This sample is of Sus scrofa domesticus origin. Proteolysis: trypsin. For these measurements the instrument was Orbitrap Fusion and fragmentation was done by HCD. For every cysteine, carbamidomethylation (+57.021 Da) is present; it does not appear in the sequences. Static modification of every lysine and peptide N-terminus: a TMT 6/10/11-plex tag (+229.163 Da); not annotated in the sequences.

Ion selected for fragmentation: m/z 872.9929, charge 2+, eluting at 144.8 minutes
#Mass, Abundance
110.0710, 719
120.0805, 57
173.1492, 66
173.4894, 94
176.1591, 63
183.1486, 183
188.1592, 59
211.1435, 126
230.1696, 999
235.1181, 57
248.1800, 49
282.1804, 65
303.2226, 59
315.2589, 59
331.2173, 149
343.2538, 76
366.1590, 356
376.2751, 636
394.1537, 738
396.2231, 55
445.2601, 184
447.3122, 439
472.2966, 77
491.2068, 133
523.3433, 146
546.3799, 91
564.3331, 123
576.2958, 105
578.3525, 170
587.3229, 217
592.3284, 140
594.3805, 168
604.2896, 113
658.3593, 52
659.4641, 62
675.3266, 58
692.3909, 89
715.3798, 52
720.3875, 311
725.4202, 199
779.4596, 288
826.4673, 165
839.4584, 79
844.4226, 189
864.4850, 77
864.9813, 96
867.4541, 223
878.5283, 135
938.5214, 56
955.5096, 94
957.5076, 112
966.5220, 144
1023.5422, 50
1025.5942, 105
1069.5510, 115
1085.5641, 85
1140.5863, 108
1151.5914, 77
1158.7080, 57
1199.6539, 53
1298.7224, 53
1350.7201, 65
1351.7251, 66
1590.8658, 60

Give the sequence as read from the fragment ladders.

The precursor ion (m/z 872.9929, charge 2+) has a neutral mass of 1743.971 Da.

y-ion ladder, read starting at the C-terminus, from H2O plus a proton (19.018):
y1 376.2751: +357.2573 = K(+229.16)
y2 523.3433: +147.0682 = F
y3 594.3805: +71.0372 = A
y5 779.4596: +185.0791 = a gap that fits A + N, or G + Q (order open)
y6 878.5283: +99.0687 = V
y7 1025.5942: +147.0659 = F
Last y ion to MH+: 719.38 = a stretch that the mass alone does not identify

b series, read from the N-terminus, starting from a proton (1.007):
b1 331.2173: +330.2100 = T with the terminal +229.16
b2 445.2601: +114.0428 = N
b3 592.3284: +147.0683 = F
b4 720.3875: +128.0591 = Q
b5 867.4541: +147.0666 = F
b6 966.5220: +99.0679 = V
b7 1023.5422: +57.0202 = G

Given the precursor mass, the b ion at 1023.5422 and the y ion at 594.3805 break bonds that are 128.06 apart: Q

The spectrum matches TNFQFVGQAFK, whose calculated mass is 1743.971 Da.

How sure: confident, 99%
Fragment assignments:
376.2751 → y1
523.3433 → y2
594.3805 → y3
779.4596 → y5
878.5283 → y6
1025.5942 → y7
331.2173 → b1
445.2601 → b2
592.3284 → b3
720.3875 → b4
867.4541 → b5
966.5220 → b6
1023.5422 → b7
303.2226 → a1
564.3331 → a3
692.3909 → a4
839.4584 → a5
864.4850 → parent-NH3^2
120.0805 → immonium F
230.1696 → cleaved tag
864.9813 → parent-NH3^2 13C
Probably mixed in: LEDAGEIQLVAK, charge 2, m/z 872.52; its peaks: y2 447.3122, b2 472.2966, y3 546.3799, b3 587.3229, b4 658.3593, y4 659.4641, b5 715.3798, b6 844.4226, b7 957.5076, b8 1085.5641